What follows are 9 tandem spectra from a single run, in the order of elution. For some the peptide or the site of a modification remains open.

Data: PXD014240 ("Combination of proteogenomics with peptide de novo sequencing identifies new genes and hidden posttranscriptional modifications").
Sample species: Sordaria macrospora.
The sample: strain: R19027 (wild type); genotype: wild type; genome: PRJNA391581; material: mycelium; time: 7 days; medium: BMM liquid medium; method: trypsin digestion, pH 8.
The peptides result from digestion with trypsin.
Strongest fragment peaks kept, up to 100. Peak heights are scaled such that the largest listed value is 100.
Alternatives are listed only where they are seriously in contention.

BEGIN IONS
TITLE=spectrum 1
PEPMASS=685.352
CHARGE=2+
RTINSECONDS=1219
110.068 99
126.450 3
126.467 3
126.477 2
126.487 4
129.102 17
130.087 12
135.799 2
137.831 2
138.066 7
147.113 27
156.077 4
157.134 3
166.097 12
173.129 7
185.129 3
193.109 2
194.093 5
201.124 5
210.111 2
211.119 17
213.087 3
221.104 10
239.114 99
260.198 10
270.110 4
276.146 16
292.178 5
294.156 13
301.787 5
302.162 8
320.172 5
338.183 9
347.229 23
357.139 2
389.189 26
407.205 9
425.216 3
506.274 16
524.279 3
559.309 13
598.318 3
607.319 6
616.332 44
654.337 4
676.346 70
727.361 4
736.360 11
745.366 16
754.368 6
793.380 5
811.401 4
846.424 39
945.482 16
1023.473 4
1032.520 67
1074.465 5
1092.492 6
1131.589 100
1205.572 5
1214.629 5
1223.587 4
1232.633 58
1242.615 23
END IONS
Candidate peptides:
- HTVSVTEGPDSLK | 99%
Modifications: none
Theoretical neutral mass: 1368.6885 Da
Protein's organism: Sordaria macrospora
Order not shown by the fragments: P9-D10
Fragment matches:
  147.113 y_1
  260.198 y_2
  347.229 y_3
  559.309 y_5
  616.332 y_6
  745.366 y_7
  846.424 y_8
  945.482 y_9
  1032.520 y_10
  1131.589 y_11
  1232.633 y_12
  239.114 b_2
  338.183 b_3
  425.216 b_4
  524.279 b_5
  754.368 b_7
  811.401 b_8
  1023.473 b_10
  1223.587 b_12
  129.102 y_1-H2O
  130.087 y_1-NH3
  598.318 y_6-H2O
  727.361 y_7-H2O
  1214.629 y_12-H2O
  221.104 b_2-H2O
  320.172 b_3-H2O
  407.205 b_4-H2O
  506.274 b_5-H2O
  607.319 b_6-H2O
  736.360 b_7-H2O
  793.380 b_8-H2O
  1092.492 b_11-H2O
  1205.572 b_12-H2O
  211.119 a_2
  676.346 prec-H2O^2
  173.129 TV-CO internal
  201.124 TV internal
  213.087 PD internal
  270.110 GPD internal
  357.139 GPDS internal

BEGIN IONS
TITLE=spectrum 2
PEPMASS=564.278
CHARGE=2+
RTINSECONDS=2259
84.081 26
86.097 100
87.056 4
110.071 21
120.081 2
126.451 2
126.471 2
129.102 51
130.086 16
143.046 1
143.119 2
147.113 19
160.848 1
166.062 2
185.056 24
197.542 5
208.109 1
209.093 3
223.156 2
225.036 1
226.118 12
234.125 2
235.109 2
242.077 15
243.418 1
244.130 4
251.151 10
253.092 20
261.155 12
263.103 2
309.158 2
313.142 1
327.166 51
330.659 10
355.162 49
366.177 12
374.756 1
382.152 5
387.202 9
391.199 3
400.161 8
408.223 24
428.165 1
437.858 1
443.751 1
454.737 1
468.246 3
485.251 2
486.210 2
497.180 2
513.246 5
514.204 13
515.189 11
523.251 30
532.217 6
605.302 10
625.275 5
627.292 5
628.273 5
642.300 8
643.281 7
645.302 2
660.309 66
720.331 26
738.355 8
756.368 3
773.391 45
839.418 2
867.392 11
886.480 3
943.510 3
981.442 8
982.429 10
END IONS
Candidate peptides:
- SN[Ammonia-loss]GIIHDFNK | 75%
- another sequence or form | 25%
Fragment matches:
  147.113 y_1
  261.155 y_2
  408.223 y_3
  523.251 y_4
  660.309 y_5
  330.659 y_5^2
  773.391 y_6
  387.202 y_6^2
  886.480 y_7
  943.510 y_8
  185.056 b_2
  242.077 b_3
  355.162 b_4
  468.246 b_5
  605.302 b_6
  720.331 b_7
  867.392 b_8
  981.442 b_9
  129.102 y_1-H2O
  130.086 y_1-NH3
  244.130 y_2-NH3
  391.199 y_3-NH3
  642.300 y_5-H2O
  643.281 y_5-NH3
  756.368 y_6-NH3
  327.166 a_4
  223.156 IH-CO internal
  235.109 DF-CO internal
  251.151 IH internal
  253.092 HD internal
  263.103 DF internal
  366.177 IHD internal
  400.161 HDF internal
  513.246 IHDF internal
  514.204 HDFN internal
  84.081 imm(K-NH3)
  86.097 imm(L/I)
  87.056 imm(N)
  110.071 imm(H)
  120.081 imm(F)

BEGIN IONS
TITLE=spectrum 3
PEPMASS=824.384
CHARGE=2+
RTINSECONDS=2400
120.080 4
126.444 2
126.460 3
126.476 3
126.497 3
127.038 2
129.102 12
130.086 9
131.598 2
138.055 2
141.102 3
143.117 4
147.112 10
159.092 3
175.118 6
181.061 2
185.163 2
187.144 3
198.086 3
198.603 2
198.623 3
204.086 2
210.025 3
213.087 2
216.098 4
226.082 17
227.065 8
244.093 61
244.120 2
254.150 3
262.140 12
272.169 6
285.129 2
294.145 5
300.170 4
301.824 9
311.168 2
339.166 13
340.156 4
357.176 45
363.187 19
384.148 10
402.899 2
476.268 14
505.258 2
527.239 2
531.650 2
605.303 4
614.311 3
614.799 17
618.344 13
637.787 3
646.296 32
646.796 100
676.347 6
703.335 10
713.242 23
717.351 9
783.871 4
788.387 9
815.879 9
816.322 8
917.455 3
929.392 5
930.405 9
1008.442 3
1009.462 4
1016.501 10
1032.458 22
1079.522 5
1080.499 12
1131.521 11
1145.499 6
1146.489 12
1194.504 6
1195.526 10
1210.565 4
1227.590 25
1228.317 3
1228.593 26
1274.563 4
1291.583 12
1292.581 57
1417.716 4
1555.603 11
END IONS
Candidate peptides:
- QDLPNAM[Oxidation]N[Deamidated]AAEITDK | 95%
Modifications: oxidation on M7 and deamidation on N8
Theoretical neutral mass: 1646.7458 Da
Protein's organism: Sordaria macrospora
Order not shown by the fragments: Q1-D2, P4-N5, M7-A9, A10-E11
Fragment matches:
  147.112 y_1
  262.140 y_2
  363.187 y_3
  476.268 y_4
  676.347 y_6
  1009.462 y_9
  1080.499 y_10
  1291.583 y_12
  646.296 y_12^2
  244.093 b_2
  357.176 b_3
  129.102 y_1-H2O
  130.086 y_1-NH3
  1227.590 y_12-CH4SO
  1274.563 y_12-NH3
  637.787 y_12-NH3^2
  226.082 b_2-H2O
  227.065 b_2-NH3
  339.166 b_3-H2O
  340.156 b_3-NH3
  216.098 a_2
  1228.593 y_12-CH4SO M+1

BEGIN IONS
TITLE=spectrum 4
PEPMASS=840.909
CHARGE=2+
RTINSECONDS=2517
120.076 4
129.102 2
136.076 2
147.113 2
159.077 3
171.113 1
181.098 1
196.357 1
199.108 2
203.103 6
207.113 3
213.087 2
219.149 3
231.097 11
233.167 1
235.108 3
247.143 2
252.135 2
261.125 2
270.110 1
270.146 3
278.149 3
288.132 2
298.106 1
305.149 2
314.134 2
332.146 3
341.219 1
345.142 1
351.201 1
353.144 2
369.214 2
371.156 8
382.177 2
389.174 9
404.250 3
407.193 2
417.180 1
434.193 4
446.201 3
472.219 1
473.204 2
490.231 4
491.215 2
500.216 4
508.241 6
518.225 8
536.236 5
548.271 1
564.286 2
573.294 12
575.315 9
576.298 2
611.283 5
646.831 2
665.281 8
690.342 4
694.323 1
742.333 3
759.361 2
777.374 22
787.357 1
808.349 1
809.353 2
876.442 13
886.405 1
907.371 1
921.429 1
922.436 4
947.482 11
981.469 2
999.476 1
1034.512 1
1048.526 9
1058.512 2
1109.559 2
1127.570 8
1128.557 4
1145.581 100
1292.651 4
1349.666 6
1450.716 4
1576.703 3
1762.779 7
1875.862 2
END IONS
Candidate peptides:
- TETGFPTAVSN[Deamidated]GNGSLK | 75%
- TETGFPTAVSNGN[Deamidated]GSLK | 25%
The peaks do not settle the modification site.
Protein's organism: Sordaria macrospora
Fragment matches for the leading candidate:
  147.113 y_1
  404.250 y_4
  575.315 y_6
  690.342 y_7
  777.374 y_8
  876.442 y_9
  947.482 y_10
  1048.526 y_11
  1145.581 y_12
  573.294 y_12^2
  1292.651 y_13
  646.831 y_13^2
  1349.666 y_14
  1450.716 y_15
  231.097 b_2
  332.146 b_3
  536.236 b_5
  129.102 y_1-H2O
  759.361 y_8-H2O
  1127.570 y_12-H2O
  1128.557 y_12-NH3
  564.286 y_12-H2O^2
  213.087 b_2-H2O
  314.134 b_3-H2O
  371.156 b_4-H2O
  518.225 b_5-H2O
  787.357 b_8-H2O
  203.103 a_2
  508.241 a_5
  159.077 TG internal
  171.113 AV internal
  181.098 PT-H2O internal
  199.108 PT internal
  252.135 PTA-H2O internal
  270.146 PTA internal
  369.214 PTAV internal

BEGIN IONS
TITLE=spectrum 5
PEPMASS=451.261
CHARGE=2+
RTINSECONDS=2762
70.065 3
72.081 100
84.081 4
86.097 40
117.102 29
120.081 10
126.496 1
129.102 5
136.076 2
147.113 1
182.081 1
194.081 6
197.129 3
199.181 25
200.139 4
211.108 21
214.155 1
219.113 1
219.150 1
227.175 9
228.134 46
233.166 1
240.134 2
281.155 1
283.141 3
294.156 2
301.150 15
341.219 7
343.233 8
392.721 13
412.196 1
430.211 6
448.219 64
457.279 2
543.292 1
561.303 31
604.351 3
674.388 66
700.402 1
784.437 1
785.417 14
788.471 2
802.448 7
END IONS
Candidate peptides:
- VQLIFN[Ammonia-loss]GK | 75%
- another sequence or form | 25%
Fragment matches:
  147.113 y_1
  301.150 y_3
  448.219 y_4
  561.303 y_5
  281.155 y_5^2
  674.388 y_6
  802.448 y_7
  228.134 b_2
  341.219 b_3
  129.102 y_1-H2O
  283.141 y_3-H2O
  430.211 y_4-H2O
  785.417 y_7-NH3
  211.108 b_2-NH3
  200.139 a_2
  199.181 LI-CO internal
  227.175 LI internal
  72.081 imm(V)
  84.081 imm(K-NH3)
  86.097 imm(L/I)
  120.081 imm(F)

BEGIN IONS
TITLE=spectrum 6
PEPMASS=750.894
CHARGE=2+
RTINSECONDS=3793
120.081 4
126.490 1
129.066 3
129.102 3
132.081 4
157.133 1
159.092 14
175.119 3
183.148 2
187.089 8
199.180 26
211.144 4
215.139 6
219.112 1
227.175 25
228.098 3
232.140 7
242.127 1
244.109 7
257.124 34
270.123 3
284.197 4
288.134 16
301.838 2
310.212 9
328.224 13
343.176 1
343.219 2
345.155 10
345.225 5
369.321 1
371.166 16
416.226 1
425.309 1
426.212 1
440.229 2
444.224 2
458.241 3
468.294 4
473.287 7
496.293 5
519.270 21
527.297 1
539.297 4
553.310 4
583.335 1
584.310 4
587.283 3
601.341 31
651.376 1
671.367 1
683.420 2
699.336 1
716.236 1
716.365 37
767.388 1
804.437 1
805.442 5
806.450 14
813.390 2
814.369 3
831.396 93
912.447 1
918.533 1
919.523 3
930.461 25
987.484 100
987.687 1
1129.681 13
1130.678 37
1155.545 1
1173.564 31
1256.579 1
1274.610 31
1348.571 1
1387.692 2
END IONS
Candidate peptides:
- ILTWGVN[Deamidated]DQGALGR | 99%
Modifications: deamidation on N7
Theoretical neutral mass: 1499.7732 Da
Protein's organism: Sordaria macrospora
Order not shown by the fragments: G10-A11
Fragment matches:
  175.119 y_1
  232.140 y_2
  345.225 y_3
  473.287 y_5
  601.341 y_6
  716.365 y_7
  831.396 y_8
  930.461 y_9
  987.484 y_10
  1173.564 y_11
  587.283 y_11^2
  1274.610 y_12
  1387.692 y_13
  227.175 b_2
  328.224 b_3
  584.310 y_6-NH3
  699.336 y_7-NH3
  813.390 y_8-H2O
  814.369 y_8-NH3
  912.447 y_9-H2O
  1155.545 y_11-H2O
  310.212 b_3-H2O
  496.293 b_4-H2O
  553.310 b_5-H2O
  199.180 a_2
  129.066 GA internal
  215.139 LT internal
  244.109 WG internal
  257.124 QGA internal
  270.123 TW-H2O internal
  288.134 TW internal
  343.176 WGV internal
  345.155 TWG internal
  444.224 TWGV internal
  458.241 LTWG internal
  159.092 imm(W)

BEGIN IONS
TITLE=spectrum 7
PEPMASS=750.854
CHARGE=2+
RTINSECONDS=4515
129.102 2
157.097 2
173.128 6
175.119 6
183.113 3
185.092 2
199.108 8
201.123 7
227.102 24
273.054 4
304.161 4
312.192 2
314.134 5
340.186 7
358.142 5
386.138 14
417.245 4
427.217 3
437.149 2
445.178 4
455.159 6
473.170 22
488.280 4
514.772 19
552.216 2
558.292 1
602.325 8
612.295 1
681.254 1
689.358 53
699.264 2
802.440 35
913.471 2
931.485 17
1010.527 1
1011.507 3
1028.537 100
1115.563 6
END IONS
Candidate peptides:
- C[Pyro-carbamidomethyl]ELSPEISNALER | 75%
- another sequence or form | 25%
Fragment matches:
  175.119 y_1
  304.161 y_2
  417.245 y_3
  488.280 y_4
  602.325 y_5
  689.358 y_6
  802.440 y_7
  931.485 y_8
  1028.537 y_9
  514.772 y_9^2
  1115.563 y_10
  558.292 y_10^2
  273.054 b_2
  386.138 b_3
  473.170 b_4
  699.264 b_6
  913.471 y_8-H2O
  1010.527 y_9-H2O
  1011.507 y_9-NH3
  455.159 b_4-H2O
  552.216 b_5-H2O
  681.254 b_6-H2O
  358.142 a_3
  445.178 a_4
  157.097 SP-CO internal
  173.128 LS-CO internal
  183.113 LS-H2O internal
  185.092 SP internal
  199.108 PE-CO internal
  201.123 LS internal
  227.102 PE internal
  314.134 SPE internal
  340.186 PEI internal
  427.217 ELSP internal
  612.295 PEISNA internal

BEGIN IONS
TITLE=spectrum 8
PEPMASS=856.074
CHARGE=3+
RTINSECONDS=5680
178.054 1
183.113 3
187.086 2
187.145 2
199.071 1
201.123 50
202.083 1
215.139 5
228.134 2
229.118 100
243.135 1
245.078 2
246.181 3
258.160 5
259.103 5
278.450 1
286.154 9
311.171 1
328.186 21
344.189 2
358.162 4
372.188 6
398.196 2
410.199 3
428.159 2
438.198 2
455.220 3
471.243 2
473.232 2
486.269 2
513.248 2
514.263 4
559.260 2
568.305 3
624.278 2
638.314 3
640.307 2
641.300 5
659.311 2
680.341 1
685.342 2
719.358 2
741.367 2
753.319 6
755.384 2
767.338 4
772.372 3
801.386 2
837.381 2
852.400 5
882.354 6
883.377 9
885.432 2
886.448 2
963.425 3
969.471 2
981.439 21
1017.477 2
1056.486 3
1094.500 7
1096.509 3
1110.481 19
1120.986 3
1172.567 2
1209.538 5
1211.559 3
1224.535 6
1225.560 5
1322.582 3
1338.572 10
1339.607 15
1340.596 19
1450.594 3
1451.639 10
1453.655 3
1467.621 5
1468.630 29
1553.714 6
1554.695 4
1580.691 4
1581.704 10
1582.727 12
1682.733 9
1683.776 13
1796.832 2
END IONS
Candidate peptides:
- VEVWGSNLTLEDLEVDC[Glutathione]LVK | 90%
Modifications: glutathionylation on C17
Theoretical neutral mass: 2565.1979 Da
Protein's organism: Sordaria macrospora
Order not shown by the fragments: V1-E2, G5-N7, D12-L13, C17-L18, V19-K20
Fragment matches:
  246.181 y_2
  767.338 y_4
  882.354 y_5
  981.439 y_6
  1110.481 y_7
  1338.572 y_9
  1467.621 y_10
  1580.691 y_11
  229.118 b_2
  328.186 b_3
  514.263 b_4
  772.372 b_7
  885.432 b_8
  963.425 y_6-H2O
  1450.594 y_10-NH3
  1225.560 y_19-NH3^2
  640.307 b_6-H2O
  969.471 b_9-NH3
  201.123 a_2
  486.269 a_4
  202.083 SN internal
  215.139 LT internal
  228.134 NL internal
  245.078 ED internal
  258.160 VW-CO internal
  259.103 GSN internal
  286.154 VW internal
  372.188 GSNL internal
  471.243 LEDL internal

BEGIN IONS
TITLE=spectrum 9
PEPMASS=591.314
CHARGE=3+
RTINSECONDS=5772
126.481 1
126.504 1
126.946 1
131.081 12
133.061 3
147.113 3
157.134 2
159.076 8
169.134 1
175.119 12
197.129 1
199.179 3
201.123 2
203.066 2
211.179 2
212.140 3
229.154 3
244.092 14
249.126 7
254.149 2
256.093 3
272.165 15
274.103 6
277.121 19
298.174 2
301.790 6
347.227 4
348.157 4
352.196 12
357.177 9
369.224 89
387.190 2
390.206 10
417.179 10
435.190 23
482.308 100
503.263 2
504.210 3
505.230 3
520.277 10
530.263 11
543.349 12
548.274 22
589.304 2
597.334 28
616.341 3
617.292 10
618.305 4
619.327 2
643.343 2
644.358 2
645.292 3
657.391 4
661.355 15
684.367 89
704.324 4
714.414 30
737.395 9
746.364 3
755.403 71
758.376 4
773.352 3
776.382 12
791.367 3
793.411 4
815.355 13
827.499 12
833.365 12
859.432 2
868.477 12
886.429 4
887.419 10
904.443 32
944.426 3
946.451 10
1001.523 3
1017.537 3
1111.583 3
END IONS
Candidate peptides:
- SALM[Dioxidation]LLDQLASDLPPR | 90%
Modifications: dioxidation on M4
Theoretical neutral mass: 1770.9186 Da
Protein's organism: Sordaria macrospora
Order not shown by the fragments: S1-A2, L3-M4
Fragment matches:
  175.119 y_1
  369.224 y_3
  482.308 y_4
  597.334 y_5
  684.367 y_6
  755.403 y_7
  159.076 b_2
  435.190 b_4
  548.274 b_5
  661.355 b_6
  776.382 b_7
  904.443 b_8
  352.196 y_3-NH3
  737.395 y_7-H2O
  254.149 b_3-H2O
  417.179 b_4-H2O
  530.263 b_5-H2O
  643.343 b_6-H2O
  758.376 b_7-H2O
  886.429 b_8-H2O
  887.419 b_8-NH3
  131.081 a_2
  520.277 a_5
  203.066 SD internal
  244.092 DQ internal
  249.126 LM[Dioxidation]-CO internal
  256.093 ASD-H2O internal
  274.103 ASD internal
  277.121 LM[Dioxidation] internal
  348.157 ALM[Dioxidation] internal
  357.177 LDQ internal
  390.206 LM[Dioxidation]L internal
  505.230 M[Dioxidation]LLD internal